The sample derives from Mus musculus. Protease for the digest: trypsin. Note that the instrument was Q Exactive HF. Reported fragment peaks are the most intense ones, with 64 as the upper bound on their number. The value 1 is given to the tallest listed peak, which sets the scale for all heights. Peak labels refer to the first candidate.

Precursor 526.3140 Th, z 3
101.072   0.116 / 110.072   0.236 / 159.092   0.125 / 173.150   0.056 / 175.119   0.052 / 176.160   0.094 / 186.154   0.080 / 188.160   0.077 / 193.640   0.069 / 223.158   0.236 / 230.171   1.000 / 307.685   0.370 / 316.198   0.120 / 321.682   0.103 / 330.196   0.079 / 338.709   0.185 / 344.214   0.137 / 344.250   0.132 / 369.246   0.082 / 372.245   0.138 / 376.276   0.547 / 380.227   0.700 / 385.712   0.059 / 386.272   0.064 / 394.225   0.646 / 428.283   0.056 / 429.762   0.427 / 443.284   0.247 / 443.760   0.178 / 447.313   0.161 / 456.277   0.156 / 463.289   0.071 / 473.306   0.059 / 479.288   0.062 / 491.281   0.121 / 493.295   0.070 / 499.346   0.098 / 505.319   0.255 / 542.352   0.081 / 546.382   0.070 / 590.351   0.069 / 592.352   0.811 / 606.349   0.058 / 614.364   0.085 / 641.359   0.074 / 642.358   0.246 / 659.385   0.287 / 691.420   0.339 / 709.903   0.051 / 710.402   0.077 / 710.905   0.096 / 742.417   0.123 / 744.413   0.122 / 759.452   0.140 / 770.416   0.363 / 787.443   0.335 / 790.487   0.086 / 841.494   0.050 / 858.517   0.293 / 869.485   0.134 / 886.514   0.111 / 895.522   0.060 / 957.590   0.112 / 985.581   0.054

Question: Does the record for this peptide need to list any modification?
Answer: Yes, this peptide carries a TMT 6/10/11-plex tag on the N-terminus and a TMT 6/10/11-plex tag on K9.

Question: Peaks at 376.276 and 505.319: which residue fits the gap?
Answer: Gap of 129.043 observed, consistent with residue mass 129.043 for glutamate (E).

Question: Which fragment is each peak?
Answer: y1 = 376.276 | y2 = 505.319 | y3 = 592.352 | y4 = 691.420 | y5 = 790.487 | b1 = 386.272 | b1(2+) = 193.640 | b2 = 473.306 | b3 = 659.385 | b3(2+) = 330.196 | b4 = 787.443 | b4(2+) = 394.225 | b5 = 886.514 | b5(2+) = 443.760 | b6 = 985.581 | b6(2+) = 493.295 | b2-NH3 = 456.277 | b3-NH3 = 642.358 | b3-NH3(2+) = 321.682 | b4-NH3 = 770.416 | b4-NH3(2+) = 385.712 | b5-NH3 = 869.485 | a4 = 759.452 | a5 = 858.517 | a6 = 957.590 | immonium Q = 101.072 | immonium W = 159.092 | whole tag = 230.171

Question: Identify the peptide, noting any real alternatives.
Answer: (tmt)-RSWQVVSEK(tmt) 99%

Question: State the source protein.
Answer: Titin (Ttn, A2ASS6), residues 30282 to 30290.

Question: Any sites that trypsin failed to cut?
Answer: After R1; 1 in total.

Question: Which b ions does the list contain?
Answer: b1, b2, b3, b4, b5 and b6.

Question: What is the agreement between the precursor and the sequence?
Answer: The computed m/z is 526.3119; the error is therefore +4.0 ppm.